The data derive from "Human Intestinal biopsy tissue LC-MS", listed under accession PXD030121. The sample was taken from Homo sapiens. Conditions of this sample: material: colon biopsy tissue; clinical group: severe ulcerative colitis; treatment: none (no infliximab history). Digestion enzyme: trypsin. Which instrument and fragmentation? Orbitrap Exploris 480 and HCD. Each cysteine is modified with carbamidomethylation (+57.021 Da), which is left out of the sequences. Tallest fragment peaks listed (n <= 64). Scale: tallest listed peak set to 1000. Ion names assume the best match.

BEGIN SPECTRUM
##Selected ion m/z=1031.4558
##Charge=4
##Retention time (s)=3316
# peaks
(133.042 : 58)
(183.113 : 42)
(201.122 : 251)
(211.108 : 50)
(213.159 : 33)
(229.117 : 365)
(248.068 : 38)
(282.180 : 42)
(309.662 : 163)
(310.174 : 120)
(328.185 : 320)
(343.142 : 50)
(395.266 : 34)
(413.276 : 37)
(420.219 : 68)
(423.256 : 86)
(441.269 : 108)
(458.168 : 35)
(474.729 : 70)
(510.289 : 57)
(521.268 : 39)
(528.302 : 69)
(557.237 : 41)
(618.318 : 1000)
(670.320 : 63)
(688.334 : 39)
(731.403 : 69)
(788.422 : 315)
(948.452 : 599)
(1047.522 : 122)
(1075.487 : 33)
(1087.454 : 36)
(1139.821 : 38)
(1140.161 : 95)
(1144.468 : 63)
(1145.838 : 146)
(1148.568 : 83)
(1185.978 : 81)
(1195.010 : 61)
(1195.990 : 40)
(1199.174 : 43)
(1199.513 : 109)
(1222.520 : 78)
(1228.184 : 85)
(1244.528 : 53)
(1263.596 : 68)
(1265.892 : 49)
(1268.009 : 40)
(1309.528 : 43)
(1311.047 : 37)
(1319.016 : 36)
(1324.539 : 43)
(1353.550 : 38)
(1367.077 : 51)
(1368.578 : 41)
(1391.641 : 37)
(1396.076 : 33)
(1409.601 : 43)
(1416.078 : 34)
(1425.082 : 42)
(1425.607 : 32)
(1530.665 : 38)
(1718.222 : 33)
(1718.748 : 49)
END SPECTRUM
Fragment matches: y4 at 420.22, y5 at 521.27, y6 at 618.32, y6(2+) at 309.66, y7 at 731.40, y8 at 788.42, y9 at 948.45, y9(2+) at 474.73, y10 at 1047.52, y11 at 1148.57, y12 at 1263.60, y13 at 1391.64, y31(3+) at 1145.84, y32(3+) at 1199.17, y33(3+) at 1228.18, y34(3+) at 1265.89, b2 at 229.12, b3 at 328.19, b4 at 441.27, b5 at 528.30, b6 at 688.33, y21-H2O(2+) at 1195.01, y24-NH3(2+) at 1396.08, b2-H2O at 211.11, b3-H2O at 310.17, b4-H2O at 423.26, b5-H2O at 510.29, b6-H2O at 670.32, a2 at 201.12, a4 at 413.28, internal VL at 213.16, internal SC at 248.07, imm. C(cam) at 133.04, y32(3+) 13C at 1199.51
Candidates: {"EVVLSCPN[Deamidated]GGSLTHTYTHIESCQCQDTVCGLPTGTSR": 0.85, "other": 0.15}
Formula: C168H268N50O63S4
Theoretical neutral mass: 4121.8187 Da
Intensity explained: 78%
Bond coverage: 15 of 36
Protein: Mucin-2 (MUC2, Q02817)
Residues: 5241-5277
Taxon: Homo sapiens
Precursor neutral mass: 4121.794 Da
Order not fixed by the main ion series: E1-V2, P7-C24, G34-R37